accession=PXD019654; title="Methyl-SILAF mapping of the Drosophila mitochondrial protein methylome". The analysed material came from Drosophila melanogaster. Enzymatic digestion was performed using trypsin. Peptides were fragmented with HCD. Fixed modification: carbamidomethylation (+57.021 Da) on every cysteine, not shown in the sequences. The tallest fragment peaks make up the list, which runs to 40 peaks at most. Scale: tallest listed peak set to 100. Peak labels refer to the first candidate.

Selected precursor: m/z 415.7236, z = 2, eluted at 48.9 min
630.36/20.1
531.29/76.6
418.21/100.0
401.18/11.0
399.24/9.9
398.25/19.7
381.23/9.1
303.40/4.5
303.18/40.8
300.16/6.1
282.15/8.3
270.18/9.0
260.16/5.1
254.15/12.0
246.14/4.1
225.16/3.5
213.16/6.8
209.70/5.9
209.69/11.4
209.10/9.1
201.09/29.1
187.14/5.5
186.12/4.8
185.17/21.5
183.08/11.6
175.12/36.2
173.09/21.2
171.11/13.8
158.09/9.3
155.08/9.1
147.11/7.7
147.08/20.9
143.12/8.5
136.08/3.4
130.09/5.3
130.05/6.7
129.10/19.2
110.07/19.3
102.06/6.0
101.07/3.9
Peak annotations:
175.12,y1+ +R
303.18,y3+ +GA
418.21,y4+ +N(+0.98)
531.29,y5+ +L
630.36,y6+ +V
201.09,b2+ +EA
300.16,b3+ +V
158.09,y1-NH3+
401.18,y4-NH3+
183.08,b2-H2O+
282.15,b3-H2O+
102.06,a1+
173.09,a2+
143.12,internal-AV-CO
171.11,internal-AV
185.17,internal-VL-CO
213.16,internal-VL
Candidate sequences:
* EAVLN(+0.98)GAR [very high, 99%]
Mods: deamidation on N5
Chemical formula: C34H59N11O13
Theoretical neutral mass: 829.4294 Da
Explained intensity: 67%
Cleavages seen: 5 of 7
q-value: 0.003
Precursor neutral mass: 829.433 Da